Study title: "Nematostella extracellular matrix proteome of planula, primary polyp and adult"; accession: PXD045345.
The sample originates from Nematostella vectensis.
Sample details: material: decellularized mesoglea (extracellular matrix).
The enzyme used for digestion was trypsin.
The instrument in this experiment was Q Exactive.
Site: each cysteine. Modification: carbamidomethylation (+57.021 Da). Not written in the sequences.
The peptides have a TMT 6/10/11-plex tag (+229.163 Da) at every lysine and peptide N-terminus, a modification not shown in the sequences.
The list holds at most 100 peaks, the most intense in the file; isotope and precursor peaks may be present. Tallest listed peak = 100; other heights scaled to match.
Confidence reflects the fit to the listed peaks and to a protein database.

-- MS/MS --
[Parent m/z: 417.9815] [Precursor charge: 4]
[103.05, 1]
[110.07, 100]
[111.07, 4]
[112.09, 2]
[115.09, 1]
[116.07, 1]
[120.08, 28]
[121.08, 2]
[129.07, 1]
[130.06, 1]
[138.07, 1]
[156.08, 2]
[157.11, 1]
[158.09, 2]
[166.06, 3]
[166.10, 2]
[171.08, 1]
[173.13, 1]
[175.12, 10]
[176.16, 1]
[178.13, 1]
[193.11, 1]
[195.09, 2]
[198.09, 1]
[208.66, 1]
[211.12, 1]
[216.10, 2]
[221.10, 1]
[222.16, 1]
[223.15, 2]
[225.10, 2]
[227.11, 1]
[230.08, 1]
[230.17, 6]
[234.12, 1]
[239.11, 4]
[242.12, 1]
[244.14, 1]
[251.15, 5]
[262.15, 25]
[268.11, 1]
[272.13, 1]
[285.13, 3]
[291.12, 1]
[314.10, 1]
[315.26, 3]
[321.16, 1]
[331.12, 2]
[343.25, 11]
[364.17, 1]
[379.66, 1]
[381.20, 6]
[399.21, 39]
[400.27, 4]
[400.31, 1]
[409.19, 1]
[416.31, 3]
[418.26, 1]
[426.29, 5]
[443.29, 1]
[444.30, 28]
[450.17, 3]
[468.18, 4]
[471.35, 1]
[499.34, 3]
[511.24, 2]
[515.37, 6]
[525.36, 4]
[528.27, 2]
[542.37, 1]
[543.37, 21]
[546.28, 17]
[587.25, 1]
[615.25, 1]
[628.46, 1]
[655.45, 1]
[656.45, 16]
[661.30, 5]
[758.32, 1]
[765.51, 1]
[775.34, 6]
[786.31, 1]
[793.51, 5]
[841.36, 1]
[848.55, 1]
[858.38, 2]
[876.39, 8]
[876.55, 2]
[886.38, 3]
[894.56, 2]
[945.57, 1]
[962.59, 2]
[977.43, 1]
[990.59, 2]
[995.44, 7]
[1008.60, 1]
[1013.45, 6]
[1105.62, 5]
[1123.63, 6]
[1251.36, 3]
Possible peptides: {"LTVLHTNDFHSR": "firm, 99%"}
Modified residues: only the fixed ones; Elemental formula: C71[13C]4H118N21[15N]O21; Monoisotopic mass: 1667.8946 Da; Error: +1.3 ppm; Matched intensity: 88%; Bond coverage: 11 of 11; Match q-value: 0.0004; Source protein: 5'-nucleotidase (NEMVEDRAFT_v1g184899, A7S2K3); Residues: 26-37; Observed mass: 1667.897 Da; Order not shown by the fragments: none
Assigned peaks: [(110.07, "imm H"), (111.07, "imm H isotope"), (112.09, "imm R-NH3"), (120.08, "imm F"), (121.08, "imm F isotope"), (157.11, "y1-H2O"), (158.09, "y1-NH3"), (175.12, "y1"), (198.09, "internal TN-H2O"), (211.12, "internal HT-CO"), (216.10, "internal TN"), (221.10, "internal HT-H2O"), (223.15, "internal LH-CO"), (225.10, "internal HS"), (230.08, "internal ND"), (230.17, "tag ion"), (239.11, "internal HT"), (244.14, "y2-H2O"), (251.15, "internal LH"), (262.15, "y2"), (285.13, "internal FH"), (315.26, "a1"), (331.12, "internal TND"), (343.25, "b1"), (379.66, "y6-NH3++"), (381.20, "y3-H2O"), (399.21, "y3"), (416.31, "a2"), (426.29, "b2-H2O"), (444.30, "b2"), (468.18, "internal HTND"), (515.37, "a3"), (525.36, "b3-H2O"), (528.27, "y4-H2O"), (543.37, "b3"), (546.28, "y4"), (628.46, "a4"), (656.45, "b4"), (661.30, "y5"), (758.32, "y6-NH3"), (765.51, "a5"), (775.34, "y6"), (793.51, "b5"), (858.38, "y7-H2O"), (876.39, "y7"), (876.55, "b6-H2O"), (894.56, "b6"), (990.59, "b7-H2O"), (995.44, "y8-H2O"), (1008.60, "b7"), (1013.45, "y8"), (1105.62, "b8-H2O"), (1123.63, "b8")]